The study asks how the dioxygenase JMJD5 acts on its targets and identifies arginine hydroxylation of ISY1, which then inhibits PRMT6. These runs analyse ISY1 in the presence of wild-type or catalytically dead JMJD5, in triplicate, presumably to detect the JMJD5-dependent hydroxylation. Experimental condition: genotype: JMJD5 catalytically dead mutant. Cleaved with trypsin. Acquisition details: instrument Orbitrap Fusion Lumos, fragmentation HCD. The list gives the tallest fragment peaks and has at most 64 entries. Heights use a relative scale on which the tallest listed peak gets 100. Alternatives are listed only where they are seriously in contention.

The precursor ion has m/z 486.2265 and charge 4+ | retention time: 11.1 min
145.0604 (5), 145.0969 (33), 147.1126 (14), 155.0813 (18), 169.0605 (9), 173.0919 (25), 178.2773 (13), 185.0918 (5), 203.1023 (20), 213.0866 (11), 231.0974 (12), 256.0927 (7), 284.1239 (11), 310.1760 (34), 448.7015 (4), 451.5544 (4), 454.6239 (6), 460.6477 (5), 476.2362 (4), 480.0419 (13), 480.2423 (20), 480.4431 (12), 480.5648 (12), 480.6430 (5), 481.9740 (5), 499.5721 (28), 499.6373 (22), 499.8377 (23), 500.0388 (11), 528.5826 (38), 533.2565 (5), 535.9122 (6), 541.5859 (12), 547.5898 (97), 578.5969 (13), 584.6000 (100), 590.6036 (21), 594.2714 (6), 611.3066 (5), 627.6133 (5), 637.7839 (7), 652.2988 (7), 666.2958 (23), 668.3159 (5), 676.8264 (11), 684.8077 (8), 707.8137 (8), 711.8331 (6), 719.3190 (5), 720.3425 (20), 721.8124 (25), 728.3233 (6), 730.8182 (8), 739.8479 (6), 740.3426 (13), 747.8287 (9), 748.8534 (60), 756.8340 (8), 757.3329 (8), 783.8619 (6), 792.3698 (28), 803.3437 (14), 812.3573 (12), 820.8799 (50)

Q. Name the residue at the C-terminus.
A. The residue is lysine (K).

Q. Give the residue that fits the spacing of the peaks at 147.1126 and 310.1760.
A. The spacing comes out at 163.0634. That corresponds to tyrosine (Y), residue mass 163.0633.

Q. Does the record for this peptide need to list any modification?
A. No modification to report.

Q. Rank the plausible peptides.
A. ATEGSGSMRGGGGGNAREYK (very high)

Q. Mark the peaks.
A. 145.06: internal-GS; 145.10: a2; 147.11: y1; 155.08: b2-H2O; 173.09: b2; 203.10: internal-TE-CO; 213.09: internal-TE-H2O; 231.10: internal-TE; 284.12: b3-H2O; 310.18: y2; 451.55: y13+++; 476.24: y9++; 480.56: y14+++; 481.97: precursor-NH3++++; 499.57: y15+++; 528.58: y16+++; 533.26: y11++; 547.59: y17+++; 590.60: y18+++; 611.31: y12++; 668.32: y13-NH3++; 676.83: y13++; 711.83: y14-NH3++; 720.34: y14++; 739.85: y15-H2O++; 740.34: y15-NH3++; 748.85: y15++; 783.86: y16-NH3++; 792.37: y16++; 820.88: y17++

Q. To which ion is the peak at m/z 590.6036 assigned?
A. You are looking at y18+++ at m/z 590.6036, which corresponds to the last 18 residues (EGSGSMRGGGGGNAREYK), charge 3+.

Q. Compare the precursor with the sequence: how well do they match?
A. With a calculated m/z of 486.2262, the error comes to +0.5 ppm.